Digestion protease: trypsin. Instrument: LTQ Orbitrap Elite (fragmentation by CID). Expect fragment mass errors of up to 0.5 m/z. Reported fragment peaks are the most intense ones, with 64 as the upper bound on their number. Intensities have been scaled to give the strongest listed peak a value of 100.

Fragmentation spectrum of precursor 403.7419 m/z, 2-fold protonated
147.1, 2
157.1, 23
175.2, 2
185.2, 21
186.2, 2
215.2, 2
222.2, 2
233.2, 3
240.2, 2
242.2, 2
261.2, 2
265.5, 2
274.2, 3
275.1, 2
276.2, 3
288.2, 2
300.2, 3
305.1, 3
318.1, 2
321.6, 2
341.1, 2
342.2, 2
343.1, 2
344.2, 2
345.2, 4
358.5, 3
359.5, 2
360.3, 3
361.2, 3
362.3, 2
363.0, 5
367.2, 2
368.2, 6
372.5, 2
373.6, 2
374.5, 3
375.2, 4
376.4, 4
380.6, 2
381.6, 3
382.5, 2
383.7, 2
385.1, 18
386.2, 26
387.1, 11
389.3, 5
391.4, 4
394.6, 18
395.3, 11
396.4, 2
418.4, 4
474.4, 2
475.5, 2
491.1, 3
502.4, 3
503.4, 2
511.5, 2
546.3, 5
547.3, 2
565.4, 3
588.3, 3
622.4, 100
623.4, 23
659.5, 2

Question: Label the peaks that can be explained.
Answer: 305.1 (y3), 418.4 (y4), 565.4 (y5), 622.4 (y6), 185.2 (b2), 389.3 (b4), 502.4 (b5), 157.1 (a2), 394.6 (precursor-H2O^2), 623.4 (y6 13C)

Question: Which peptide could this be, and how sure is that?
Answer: {"AIGFLTGK": "99%"}

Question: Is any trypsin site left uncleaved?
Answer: Count: 0.

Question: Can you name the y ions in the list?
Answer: y3, y4, y5 and y6.

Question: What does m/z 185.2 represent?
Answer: Peak m/z 185.2 -> b2: the first 2 residues (AI), charge 1+.

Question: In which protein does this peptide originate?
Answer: Protein of uncharacterized function DUF116 (SAMEA1402399_00148, A0AB74Q6Y4), residues 237 to 244 (not unique: other genes encoding it, 4).